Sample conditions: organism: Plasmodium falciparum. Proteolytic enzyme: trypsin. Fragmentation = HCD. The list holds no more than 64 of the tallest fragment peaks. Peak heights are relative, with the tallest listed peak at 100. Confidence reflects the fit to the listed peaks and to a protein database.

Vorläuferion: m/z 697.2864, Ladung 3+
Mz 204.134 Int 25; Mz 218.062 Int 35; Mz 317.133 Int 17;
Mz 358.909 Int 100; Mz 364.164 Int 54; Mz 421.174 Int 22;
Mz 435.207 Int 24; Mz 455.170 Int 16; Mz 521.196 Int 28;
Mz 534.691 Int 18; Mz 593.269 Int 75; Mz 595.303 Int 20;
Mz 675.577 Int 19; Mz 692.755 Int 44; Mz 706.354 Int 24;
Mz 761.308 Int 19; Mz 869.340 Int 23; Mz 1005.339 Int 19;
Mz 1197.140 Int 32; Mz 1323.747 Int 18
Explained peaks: [(204.13, "y2"), (218.06, "b2"), (317.13, "b3"), (364.16, "y3"), (435.21, "y4"), (521.20, "b9^2+"), (593.27, "y6"), (692.76, "b12^2+"), (706.35, "y7"), (761.31, "y14^2+"), (869.34, "b7")]
Likeliest peptide: C[Carbamidomethyl]GVHDYHGDNNDLGTAC[Carbamidomethyl]GK
Match confidence: 0.99
Modified residues: carbamidomethylation on C1 and carbamidomethylation on C17; Theoretical neutral mass: 2088.8378 Da; Precursor error: -0.2 ppm; Intensity explained: 58%; Residues whose order the peaks leave open: C1-G2, H4-D5, Y6-H7, G8-D9, N10-D12, G14-T15, G18-K19